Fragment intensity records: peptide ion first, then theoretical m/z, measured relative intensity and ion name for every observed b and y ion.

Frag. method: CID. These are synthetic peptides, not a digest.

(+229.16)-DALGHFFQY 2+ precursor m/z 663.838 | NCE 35
```
[310.140, 4%] (y2);
[345.197, 2%] (b1);
[362.203, 17%] (b5^2);
[416.234, 2%] (b2);
[435.737, 30%] (b6^2);
[457.208, 4%] (y3);
[509.271, 25%] (b7^2);
[529.318, 5%] (b3);
[573.301, 100%] (b8^2);
[586.340, 6%] (b4);
[604.277, 3%] (y4);
[723.399, 19%] (b5);
[741.336, 2%] (y5);
[798.357, 2%] (y6);
[870.467, 20%] (b6);
[982.478, 2%] (y8);
[1017.536, 18%] (b7)
```

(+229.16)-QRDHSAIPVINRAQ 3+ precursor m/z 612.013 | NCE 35
```
[257.669, 2%] (b2^2);
[315.182, 18%] (b3^2);
[358.229, 1%] (b1);
[374.215, 2%] (y3);
[383.712, 3%] (b4^2);
[399.235, 14%] (y7^2);
[427.228, 10%] (b5^2);
[455.777, 2%] (y8^2);
[462.746, 60%] (b6^2);
[488.258, 7%] (y4);
[519.288, 54%] (b7^2);
[567.815, 8%] (b8^2);
[601.342, 15%] (y5);
[603.341, 3%] (y11^2);
[617.349, 5%] (b9^2);
[629.357, 6%] (b3);
[673.891, 7%] (b10^2);
[700.410, 10%] (y6);
[730.912, 4%] (b11^2);
[738.905, 1%] (y13^2);
[766.416, 2%] (b4);
[797.463, 100%] (y7);
[808.963, 1%] (b12^2);
[844.481, 2%] (b13^2);
[853.448, 1%] (b5);
[910.547, 6%] (y8);
[924.485, 5%] (b6);
[981.584, 3%] (y9);
[1037.569, 14%] (b7);
[1068.616, 2%] (y10);
[1205.675, 7%] (y11)
```

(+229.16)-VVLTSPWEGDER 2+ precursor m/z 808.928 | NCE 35
```
[304.162, 89%] (y2);
[329.239, 43%] (b1);
[428.307, 49%] (b2);
[476.210, 18%] (y4);
[541.391, 42%] (b3);
[605.253, 3%] (y5);
[642.439, 38%] (b4);
[644.812, 1%] (y11^2);
[729.471, 47%] (b5);
[791.332, 9%] (y6);
[826.524, 1%] (b6);
[888.385, 37%] (y7);
[975.417, 34%] (y8);
[1012.603, 10%] (b7);
[1076.464, 52%] (y9);
[1141.646, 33%] (b8);
[1189.548, 39%] (y10);
[1198.667, 4%] (b9);
[1288.617, 58%] (y11);
[1313.694, 100%] (b10);
[1442.736, 12%] (b11)
```

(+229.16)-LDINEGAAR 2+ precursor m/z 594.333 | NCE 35
```
[175.119, 6%] (y1);
[246.156, 1%] (y2);
[317.193, 1%] (y3);
[343.254, 15%] (b1);
[374.215, 53%] (y4);
[458.281, 100%] (b2);
[503.257, 4%] (y5);
[571.365, 17%] (b3);
[617.300, 10%] (y6);
[685.408, 24%] (b4);
[730.384, 97%] (y7);
[814.451, 50%] (b5);
[845.411, 33%] (y8);
[871.472, 17%] (b6);
[942.509, 30%] (b7);
[1013.547, 23%] (b8)
```

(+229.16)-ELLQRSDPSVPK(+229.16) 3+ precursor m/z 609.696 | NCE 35
```
[359.213, 1%] (b1);
[376.276, 1%] (y1);
[435.274, 2%] (b5^2);
[472.297, 2%] (b2);
[473.328, 17%] (y2);
[536.303, 100%] (b7^2);
[572.397, 1%] (y3);
[585.381, 2%] (b3);
[628.346, 1%] (b9^2);
[677.880, 3%] (b10^2);
[713.440, 2%] (b4);
[734.938, 2%] (y11^2);
[756.482, 41%] (y5);
[1071.600, 1%] (b7)
```

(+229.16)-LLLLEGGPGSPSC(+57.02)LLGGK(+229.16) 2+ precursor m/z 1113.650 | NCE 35
```
[343.254, 16%] (b1);
[376.276, 4%] (y1);
[433.297, 6%] (y2);
[456.338, 41%] (b2);
[490.319, 24%] (y3);
[569.422, 61%] (b3);
[603.403, 13%] (y4);
[651.358, 2%] (y11^2);
[682.506, 46%] (b4);
[716.487, 7%] (y5);
[811.549, 77%] (b5);
[868.570, 39%] (b6);
[876.517, 9%] (y6);
[925.592, 63%] (b7);
[942.527, 1%] (y17^2);
[963.549, 5%] (y7);
[1022.645, 3%] (b8);
[1060.602, 100%] (y8);
[1079.666, 11%] (b9);
[1147.634, 17%] (y9);
[1166.698, 41%] (b10);
[1204.656, 8%] (y10);
[1301.708, 72%] (y11);
[1350.783, 3%] (b12);
[1358.730, 35%] (y12);
[1415.751, 85%] (y13);
[1510.814, 3%] (b13);
[1544.794, 35%] (y14);
[1623.898, 5%] (b14);
[1657.878, 24%] (y15);
[1736.982, 10%] (b15);
[1770.962, 11%] (y16);
[1794.003, 3%] (b16);
[1851.025, 2%] (b17);
[1884.046, 6%] (y17)
```

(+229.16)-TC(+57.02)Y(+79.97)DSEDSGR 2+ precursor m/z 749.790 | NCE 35
```
[232.140, 3%] (y2);
[319.172, 64%] (y3);
[325.641, 1%] (y6^2);
[331.218, 4%] (b1);
[383.154, 1%] (y7^2);
[434.199, 14%] (y4);
[491.249, 4%] (b2);
[504.669, 30%] (y8^2);
[563.242, 7%] (y5);
[584.684, 8%] (y9^2);
[650.274, 100%] (y6);
[734.278, 19%] (b3);
[765.301, 3%] (y7);
[849.305, 78%] (b4);
[936.337, 11%] (b5);
[1008.331, 3%] (y8);
[1065.380, 14%] (b6);
[1168.361, 7%] (y9);
[1180.407, 70%] (b7);
[1267.439, 3%] (b8);
[1324.460, 10%] (b9)
```

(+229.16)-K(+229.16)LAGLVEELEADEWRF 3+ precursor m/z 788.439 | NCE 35
```
[294.218, 6%] (b1^2);
[322.187, 3%] (y2);
[350.760, 8%] (b2^2);
[386.278, 17%] (b3^2);
[414.789, 37%] (b4^2);
[471.331, 72%] (b5^2);
[508.267, 46%] (y3);
[520.865, 41%] (b6^2);
[585.387, 73%] (b7^2);
[587.428, 7%] (b1);
[637.309, 47%] (y4);
[649.908, 100%] (b8^2);
[700.512, 4%] (b2);
[706.450, 65%] (b9^2);
[752.336, 18%] (y5);
[771.549, 64%] (b3);
[806.490, 27%] (b11^2);
[823.373, 41%] (y6);
[828.571, 6%] (b4);
[864.003, 98%] (b12^2);
[928.524, 55%] (b13^2);
[941.655, 13%] (b5);
[952.416, 38%] (y7);
[1021.564, 7%] (b14^2);
[1040.723, 10%] (b6);
[1065.500, 28%] (y8);
[1099.615, 2%] (b15^2);
[1169.766, 5%] (b7);
[1194.543, 16%] (y9);
[1298.808, 4%] (b8);
[1323.585, 20%] (y10);
[1411.892, 2%] (b9);
[1422.654, 8%] (y11);
[1535.738, 1%] (y12);
[1592.759, 4%] (y13);
[1663.796, 1%] (y14)
```

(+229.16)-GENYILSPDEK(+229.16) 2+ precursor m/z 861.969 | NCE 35
```
[287.192, 1%] (b1);
[376.276, 21%] (y1);
[416.234, 13%] (b2);
[505.318, 100%] (y2);
[530.277, 17%] (b3);
[620.345, 7%] (y3);
[693.341, 51%] (b4);
[717.398, 79%] (y4);
[718.877, 15%] (y10^2);
[804.430, 72%] (y5);
[806.425, 70%] (b5);
[917.514, 56%] (y6);
[919.509, 70%] (b6);
[1006.541, 56%] (b7);
[1030.598, 25%] (y7);
[1103.593, 2%] (b8);
[1193.661, 10%] (y8);
[1218.620, 70%] (b9);
[1307.704, 13%] (y9);
[1347.663, 14%] (b10);
[1436.747, 2%] (y10)
```

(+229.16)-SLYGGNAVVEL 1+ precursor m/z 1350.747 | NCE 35
```
[430.286, 3%] (b2);
[593.350, 11%] (b3);
[650.371, 6%] (b4);
[707.393, 6%] (b5);
[821.435, 25%] (b6);
[892.473, 55%] (b7);
[921.468, 1%] (y9);
[991.541, 100%] (b8);
[1034.552, 1%] (y10);
[1090.609, 83%] (b9);
[1219.652, 81%] (b10)
```

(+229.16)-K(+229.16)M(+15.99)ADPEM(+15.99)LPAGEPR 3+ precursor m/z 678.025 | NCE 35
```
[272.172, 9%] (y2);
[460.767, 100%] (b4^2);
[556.774, 2%] (y10^2);
[573.815, 2%] (b6^2);
[626.326, 6%] (y6);
[647.333, 3%] (b7^2);
[703.875, 5%] (b8^2);
[880.952, 12%] (b12^2);
[920.528, 3%] (b4);
[1112.541, 30%] (y10)
```

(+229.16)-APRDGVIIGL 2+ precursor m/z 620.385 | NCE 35
```
[189.123, 3%] (y2);
[301.207, 16%] (b1);
[302.207, 7%] (y3);
[363.708, 7%] (b5^2);
[413.243, 18%] (b6^2);
[415.292, 3%] (y4);
[469.785, 70%] (b7^2);
[514.360, 4%] (y5);
[526.327, 100%] (b8^2);
[554.837, 86%] (b9^2);
[571.381, 3%] (y6);
[669.388, 20%] (b4);
[726.410, 3%] (b5);
[825.478, 12%] (b6);
[938.562, 34%] (b7);
[939.562, 49%] (y9);
[1051.646, 7%] (b8);
[1108.668, 3%] (b9)
```

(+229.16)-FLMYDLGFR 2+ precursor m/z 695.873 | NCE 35
```
[377.239, 7%] (b1);
[379.209, 1%] (y3);
[490.323, 7%] (b2);
[492.293, 100%] (y4);
[607.320, 2%] (y5);
[621.363, 8%] (b3);
[770.383, 3%] (y6);
[784.427, 4%] (b4);
[899.453, 92%] (b5);
[901.424, 8%] (y7);
[1012.538, 4%] (b6);
[1014.508, 9%] (y8);
[1069.559, 6%] (b7);
[1216.627, 4%] (b8)
```

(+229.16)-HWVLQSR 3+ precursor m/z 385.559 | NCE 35
```
[131.579, 1%] (y2^2);
[175.119, 7%] (y1);
[184.118, 2%] (b1^2);
[252.150, 6%] (y4^2);
[262.151, 6%] (y2);
[277.158, 36%] (b2^2);
[301.685, 2%] (y5^2);
[326.692, 50%] (b3^2);
[367.229, 46%] (b1);
[390.210, 14%] (y3);
[394.724, 7%] (y6^2);
[447.263, 3%] (b5^2);
[503.294, 100%] (y4);
[553.308, 23%] (b2);
[602.362, 15%] (y5);
[652.377, 10%] (b3)
```